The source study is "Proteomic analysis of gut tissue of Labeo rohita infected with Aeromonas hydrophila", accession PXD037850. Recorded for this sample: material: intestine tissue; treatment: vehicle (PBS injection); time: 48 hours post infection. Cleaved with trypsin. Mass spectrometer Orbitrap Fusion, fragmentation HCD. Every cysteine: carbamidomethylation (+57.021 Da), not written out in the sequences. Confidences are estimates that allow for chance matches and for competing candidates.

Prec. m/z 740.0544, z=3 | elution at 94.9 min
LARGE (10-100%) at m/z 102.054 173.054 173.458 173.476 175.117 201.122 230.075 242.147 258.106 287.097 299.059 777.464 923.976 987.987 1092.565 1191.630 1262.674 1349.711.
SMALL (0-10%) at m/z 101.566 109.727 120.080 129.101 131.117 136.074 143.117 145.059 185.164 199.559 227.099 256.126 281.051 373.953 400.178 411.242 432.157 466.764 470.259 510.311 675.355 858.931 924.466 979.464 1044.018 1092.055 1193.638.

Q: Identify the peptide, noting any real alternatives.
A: (carb)-EGGLGEAVLSAVGEEPGIVVHR
Reliability: 90%

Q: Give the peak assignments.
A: 102.054 = imm(E), 145.059 = a1, 173.054 = b1, 175.117 = y1, 230.075 = b2, 258.106 = int GEA, 287.097 = b3, 400.178 = b4, 411.242 = y3, 510.311 = y4, 675.355 = y13(2+), 777.464 = y7, 1092.565 = y10, 1191.630 = y11, 1262.674 = y12, 1349.711 = y13

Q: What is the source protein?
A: Leucine-rich repeat-containing protein 23 (ROHU_022979, A0A498MUR7), residues 826 to 847 (not unique: other genes encoding it, 2).

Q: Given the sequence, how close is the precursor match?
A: With a calculated m/z of 740.0536, the error comes to +1.1 ppm.

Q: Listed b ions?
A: b1, b2, b3 and b4.